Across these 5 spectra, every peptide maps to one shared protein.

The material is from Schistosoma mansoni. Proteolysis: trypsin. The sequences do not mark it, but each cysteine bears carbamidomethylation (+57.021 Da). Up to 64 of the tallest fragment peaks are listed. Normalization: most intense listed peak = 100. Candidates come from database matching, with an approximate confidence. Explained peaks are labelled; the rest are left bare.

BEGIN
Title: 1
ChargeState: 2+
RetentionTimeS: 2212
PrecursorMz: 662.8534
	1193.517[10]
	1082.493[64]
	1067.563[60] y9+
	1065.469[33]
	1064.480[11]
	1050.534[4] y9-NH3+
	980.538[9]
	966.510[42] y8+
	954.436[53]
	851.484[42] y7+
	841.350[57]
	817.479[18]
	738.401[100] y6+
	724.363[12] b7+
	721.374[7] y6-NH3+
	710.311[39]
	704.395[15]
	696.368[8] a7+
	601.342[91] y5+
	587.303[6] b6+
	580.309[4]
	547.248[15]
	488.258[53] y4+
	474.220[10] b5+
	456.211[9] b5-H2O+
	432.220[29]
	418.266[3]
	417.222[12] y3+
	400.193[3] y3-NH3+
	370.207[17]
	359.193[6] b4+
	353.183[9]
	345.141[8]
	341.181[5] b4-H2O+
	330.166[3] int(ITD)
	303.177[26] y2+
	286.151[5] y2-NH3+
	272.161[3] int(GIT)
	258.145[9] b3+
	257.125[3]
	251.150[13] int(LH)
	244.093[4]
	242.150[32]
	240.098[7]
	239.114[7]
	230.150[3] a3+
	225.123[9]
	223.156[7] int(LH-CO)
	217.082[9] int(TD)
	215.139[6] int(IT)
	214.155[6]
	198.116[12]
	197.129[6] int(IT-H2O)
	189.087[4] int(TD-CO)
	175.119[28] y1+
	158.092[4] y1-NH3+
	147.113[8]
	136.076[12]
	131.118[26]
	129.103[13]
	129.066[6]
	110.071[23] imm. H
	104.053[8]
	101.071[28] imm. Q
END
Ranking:
1) SGITDLHLANQR	0.99
Further peaks fit a co-eluting peptide: IQQLMYDEQR, 2+, precursor 662.32. Ions: b2+ 242.150, b3+ 370.207, y3+ 432.220, y4+ 547.248, y5+ 710.311, y6+ 841.350, y7+ 954.436, y8+ 1082.493

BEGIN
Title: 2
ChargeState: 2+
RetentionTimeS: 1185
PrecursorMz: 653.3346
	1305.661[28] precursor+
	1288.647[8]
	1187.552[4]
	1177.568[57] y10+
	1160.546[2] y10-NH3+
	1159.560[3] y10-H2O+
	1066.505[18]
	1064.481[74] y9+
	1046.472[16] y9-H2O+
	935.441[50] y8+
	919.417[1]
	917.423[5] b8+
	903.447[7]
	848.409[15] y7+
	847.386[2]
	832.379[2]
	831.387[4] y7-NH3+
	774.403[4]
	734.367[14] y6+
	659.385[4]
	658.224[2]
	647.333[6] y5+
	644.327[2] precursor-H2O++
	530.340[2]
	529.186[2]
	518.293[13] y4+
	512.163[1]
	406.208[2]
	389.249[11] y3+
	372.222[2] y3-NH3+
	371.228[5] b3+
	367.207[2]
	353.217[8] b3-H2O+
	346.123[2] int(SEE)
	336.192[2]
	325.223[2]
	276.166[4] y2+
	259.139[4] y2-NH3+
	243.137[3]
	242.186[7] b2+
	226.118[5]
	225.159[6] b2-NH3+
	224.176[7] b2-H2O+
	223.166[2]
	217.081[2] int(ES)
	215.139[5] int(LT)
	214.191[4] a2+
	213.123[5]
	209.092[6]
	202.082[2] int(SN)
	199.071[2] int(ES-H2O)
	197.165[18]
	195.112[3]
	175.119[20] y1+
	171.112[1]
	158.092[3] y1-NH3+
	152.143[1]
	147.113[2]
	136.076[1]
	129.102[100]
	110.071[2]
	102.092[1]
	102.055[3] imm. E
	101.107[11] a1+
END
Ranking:
1) KLESNSEELTR	0.99

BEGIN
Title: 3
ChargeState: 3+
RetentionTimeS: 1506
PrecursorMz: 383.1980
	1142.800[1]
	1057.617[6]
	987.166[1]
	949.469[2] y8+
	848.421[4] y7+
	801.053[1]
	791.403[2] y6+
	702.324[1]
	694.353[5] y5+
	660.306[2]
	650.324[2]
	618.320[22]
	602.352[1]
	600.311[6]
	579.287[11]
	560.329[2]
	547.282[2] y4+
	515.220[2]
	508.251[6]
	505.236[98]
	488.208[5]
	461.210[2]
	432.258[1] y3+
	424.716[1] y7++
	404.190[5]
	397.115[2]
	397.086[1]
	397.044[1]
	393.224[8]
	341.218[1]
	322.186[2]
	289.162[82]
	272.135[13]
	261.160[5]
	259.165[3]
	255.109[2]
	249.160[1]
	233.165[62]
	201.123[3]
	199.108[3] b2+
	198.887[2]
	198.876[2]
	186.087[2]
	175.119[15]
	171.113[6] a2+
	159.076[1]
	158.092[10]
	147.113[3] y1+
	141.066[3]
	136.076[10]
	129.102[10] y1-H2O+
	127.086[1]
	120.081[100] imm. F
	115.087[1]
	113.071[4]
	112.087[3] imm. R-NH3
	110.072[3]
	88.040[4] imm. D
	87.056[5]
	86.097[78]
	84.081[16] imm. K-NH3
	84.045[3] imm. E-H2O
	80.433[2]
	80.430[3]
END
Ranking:
1) TPTGPFDREK	0.99

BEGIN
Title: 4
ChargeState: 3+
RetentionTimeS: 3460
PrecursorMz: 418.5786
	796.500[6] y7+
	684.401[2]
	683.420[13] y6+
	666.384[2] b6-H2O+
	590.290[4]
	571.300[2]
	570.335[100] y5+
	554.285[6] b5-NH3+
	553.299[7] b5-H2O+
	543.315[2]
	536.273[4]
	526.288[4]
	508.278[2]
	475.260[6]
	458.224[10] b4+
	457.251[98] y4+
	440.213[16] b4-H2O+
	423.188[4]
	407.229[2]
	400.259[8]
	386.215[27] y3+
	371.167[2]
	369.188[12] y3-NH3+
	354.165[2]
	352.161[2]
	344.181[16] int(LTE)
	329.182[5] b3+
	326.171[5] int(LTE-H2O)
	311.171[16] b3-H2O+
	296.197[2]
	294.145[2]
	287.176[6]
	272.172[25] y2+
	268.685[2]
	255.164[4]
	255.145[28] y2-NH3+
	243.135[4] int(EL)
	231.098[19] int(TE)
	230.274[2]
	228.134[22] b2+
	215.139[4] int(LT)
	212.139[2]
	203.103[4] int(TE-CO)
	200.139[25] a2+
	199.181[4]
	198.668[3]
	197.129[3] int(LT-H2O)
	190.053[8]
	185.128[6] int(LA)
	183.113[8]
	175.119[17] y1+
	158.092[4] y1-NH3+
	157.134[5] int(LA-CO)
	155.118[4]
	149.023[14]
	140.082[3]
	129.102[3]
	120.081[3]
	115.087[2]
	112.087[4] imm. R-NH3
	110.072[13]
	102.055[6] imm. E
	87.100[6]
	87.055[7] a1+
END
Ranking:
1) NLTELILANPR	0.99

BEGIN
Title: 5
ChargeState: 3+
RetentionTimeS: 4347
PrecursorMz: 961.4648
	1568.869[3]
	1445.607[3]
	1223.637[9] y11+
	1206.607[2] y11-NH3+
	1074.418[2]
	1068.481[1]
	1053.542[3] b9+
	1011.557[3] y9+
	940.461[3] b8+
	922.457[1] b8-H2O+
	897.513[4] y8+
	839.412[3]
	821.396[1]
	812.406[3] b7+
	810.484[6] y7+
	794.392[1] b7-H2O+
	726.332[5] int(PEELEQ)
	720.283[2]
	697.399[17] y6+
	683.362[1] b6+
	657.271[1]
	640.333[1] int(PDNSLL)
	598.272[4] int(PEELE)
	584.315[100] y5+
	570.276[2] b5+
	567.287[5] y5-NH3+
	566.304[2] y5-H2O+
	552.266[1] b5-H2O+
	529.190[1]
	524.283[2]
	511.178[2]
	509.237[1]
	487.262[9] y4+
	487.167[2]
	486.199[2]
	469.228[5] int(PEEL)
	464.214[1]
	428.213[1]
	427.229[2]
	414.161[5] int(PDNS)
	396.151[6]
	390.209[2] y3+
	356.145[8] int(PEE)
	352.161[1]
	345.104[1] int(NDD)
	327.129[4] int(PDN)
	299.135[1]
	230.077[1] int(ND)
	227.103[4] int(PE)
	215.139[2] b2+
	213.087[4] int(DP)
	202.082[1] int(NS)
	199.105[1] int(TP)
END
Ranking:
1) LTPEELEQLNDDFDPDNSLLPPSQR	0.99

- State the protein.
  Putative tropomodulin (G4VJX4).

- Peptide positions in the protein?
  LTPEELEQLNDDFDPDNSLLPPSQR (26-50), TPTGPFDREK (58-67), KLESNSEELTR (196-206), SGITDLHLANQR (288-299), NLTELILANPR (310-320).

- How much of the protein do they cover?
  Residues covered: 69; residues in the protein: 357; coverage: 19%.